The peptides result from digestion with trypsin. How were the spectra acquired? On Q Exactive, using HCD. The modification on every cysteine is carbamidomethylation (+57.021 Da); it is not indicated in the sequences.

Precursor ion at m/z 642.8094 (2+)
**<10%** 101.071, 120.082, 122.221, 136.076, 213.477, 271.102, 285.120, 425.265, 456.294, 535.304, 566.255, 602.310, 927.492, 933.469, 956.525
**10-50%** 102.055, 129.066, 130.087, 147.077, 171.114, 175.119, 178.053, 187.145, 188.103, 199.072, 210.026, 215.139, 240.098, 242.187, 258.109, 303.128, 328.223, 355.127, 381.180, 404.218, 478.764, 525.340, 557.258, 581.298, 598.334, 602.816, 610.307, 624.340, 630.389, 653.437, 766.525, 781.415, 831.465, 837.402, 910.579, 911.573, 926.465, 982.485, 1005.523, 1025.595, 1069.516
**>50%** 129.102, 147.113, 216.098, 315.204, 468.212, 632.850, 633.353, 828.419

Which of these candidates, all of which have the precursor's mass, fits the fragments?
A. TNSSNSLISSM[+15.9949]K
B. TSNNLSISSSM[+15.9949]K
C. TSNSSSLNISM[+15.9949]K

Answer: A
Number of matched b and y ions: 9 for A, 5 for B and 4 for C.

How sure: 99%
Ions assigned:
* 147.11 = y1
* 381.18 = y3
* 468.21 = y4
* 581.30 = y5
* 781.42 = y7
* 982.49 = y9
* 1069.52 = y10
* 216.10 = b2
* 303.13 = b3
* 129.10 = y1-H2O
* 130.09 = y1-NH3
* 1005.52 = y10-CH4SO
* 199.07 = b2-NH3
* 285.12 = b3-H2O
* 188.10 = a2
Likely also present: EQDGSLKPLPAK, 2+, precursor 641.85. Ions: b2 258.11, y3 315.20, y5 525.34, y6 653.44, y10 1025.60